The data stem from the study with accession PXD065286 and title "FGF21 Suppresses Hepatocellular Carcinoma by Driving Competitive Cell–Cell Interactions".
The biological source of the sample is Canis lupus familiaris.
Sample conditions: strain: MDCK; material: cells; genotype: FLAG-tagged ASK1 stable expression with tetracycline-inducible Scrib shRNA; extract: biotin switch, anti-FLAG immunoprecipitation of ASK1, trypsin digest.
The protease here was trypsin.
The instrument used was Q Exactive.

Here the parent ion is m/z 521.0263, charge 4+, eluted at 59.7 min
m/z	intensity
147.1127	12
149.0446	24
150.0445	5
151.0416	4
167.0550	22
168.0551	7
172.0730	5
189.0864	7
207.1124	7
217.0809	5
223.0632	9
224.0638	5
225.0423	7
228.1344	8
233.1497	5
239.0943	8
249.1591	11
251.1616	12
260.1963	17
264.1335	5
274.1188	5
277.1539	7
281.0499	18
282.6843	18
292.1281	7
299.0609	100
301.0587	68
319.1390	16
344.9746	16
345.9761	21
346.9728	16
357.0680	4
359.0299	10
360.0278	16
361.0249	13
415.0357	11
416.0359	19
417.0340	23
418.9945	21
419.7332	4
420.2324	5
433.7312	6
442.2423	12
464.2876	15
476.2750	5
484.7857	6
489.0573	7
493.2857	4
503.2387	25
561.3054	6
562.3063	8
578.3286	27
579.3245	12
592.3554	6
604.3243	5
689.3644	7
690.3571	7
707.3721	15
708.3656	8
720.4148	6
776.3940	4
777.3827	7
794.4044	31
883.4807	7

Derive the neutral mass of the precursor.
2080.076 Da = 4 × (m/z − 1.00728).

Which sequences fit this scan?
#1 HKNIVQYLGSFSENGFIK (firm, 99%)

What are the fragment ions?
{"147.1127": "y1", "260.1963": "y2", "464.2876": "y4", "578.3286": "y5", "707.3721": "y6", "794.4044": "y7", "493.2857": "b4", "592.3554": "b5", "720.4148": "b6", "883.4807": "b7", "442.2423": "b7^2", "561.3054": "y5-NH3", "689.3644": "y6-H2O", "776.3940": "y7-H2O", "777.3827": "y7-NH3", "433.7312": "b7-NH3^2", "274.1188": "GSF-H2O internal", "292.1281": "GSF internal", "319.1390": "NGF internal"}

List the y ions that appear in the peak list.
y1, y2, y4, y5, y6 and y7.

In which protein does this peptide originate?
mitogen-activated protein kinase kinase kinase (MAP3K5, A0A8C0M897), residues 726 to 743.